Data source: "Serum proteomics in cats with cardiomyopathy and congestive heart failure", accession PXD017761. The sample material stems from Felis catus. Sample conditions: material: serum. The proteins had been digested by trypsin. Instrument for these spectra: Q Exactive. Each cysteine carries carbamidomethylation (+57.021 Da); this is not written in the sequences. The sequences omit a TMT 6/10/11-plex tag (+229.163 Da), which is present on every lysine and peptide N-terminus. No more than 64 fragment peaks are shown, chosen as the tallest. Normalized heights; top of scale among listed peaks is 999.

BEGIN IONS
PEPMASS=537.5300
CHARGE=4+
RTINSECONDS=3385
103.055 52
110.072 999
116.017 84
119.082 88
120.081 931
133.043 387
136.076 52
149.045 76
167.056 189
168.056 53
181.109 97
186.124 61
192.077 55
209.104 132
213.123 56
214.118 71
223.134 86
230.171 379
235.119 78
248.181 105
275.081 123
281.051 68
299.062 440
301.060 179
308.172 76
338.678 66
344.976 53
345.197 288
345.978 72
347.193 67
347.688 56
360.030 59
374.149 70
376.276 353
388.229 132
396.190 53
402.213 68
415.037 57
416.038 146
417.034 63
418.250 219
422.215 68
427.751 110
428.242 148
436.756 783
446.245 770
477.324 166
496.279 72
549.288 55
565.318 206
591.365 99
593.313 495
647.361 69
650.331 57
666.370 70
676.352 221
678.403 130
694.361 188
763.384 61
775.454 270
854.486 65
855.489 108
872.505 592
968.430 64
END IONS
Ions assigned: 376.276 is y1 +K | 477.324 is y2 +T | 591.365 is y3 +N | 678.403 is y4 +S | 775.454 is y5 +P | 388.229 is y5^2 | 872.505 is y6 +P | 436.756 is y6^2 | 647.361 is y10^2 | 345.197 is b1 +D | 446.245 is b2 +T | 593.313 is b3 +F | 694.361 is b4 +T | 968.430 is b6 +CN | 854.486 is y6-H2O | 427.751 is y6-H2O^2 | 496.279 is y7-H2O^2 | 676.352 is b4-H2O | 418.250 is a2 | 565.318 is a3 | 666.370 is a4 | 181.109 is int(AH-CO) | 186.124 is int(NV-CO) | 209.104 is int(AH) | 214.118 is int(NV) | 235.119 is int(HP) | 275.081 is int(CN) | 308.172 is int(VAH) | 374.149 is int(CNV) | 396.190 is int(PPSN) | 422.215 is int(NVAH) | 110.072 is H immonium | 120.081 is F immonium | 133.043 is C(cam) immonium | 230.171 is whole tag
Likeliest peptide: DTFTCNVAHPPSNTK, probability 99%
Modified residues: only the fixed ones
Formula: C87[13C]8H149N23[15N]2O29S
Mass error: +1.2 ppm
Cleavages seen: 12 of 14
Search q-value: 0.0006
Specificity: one end was not made by the enzyme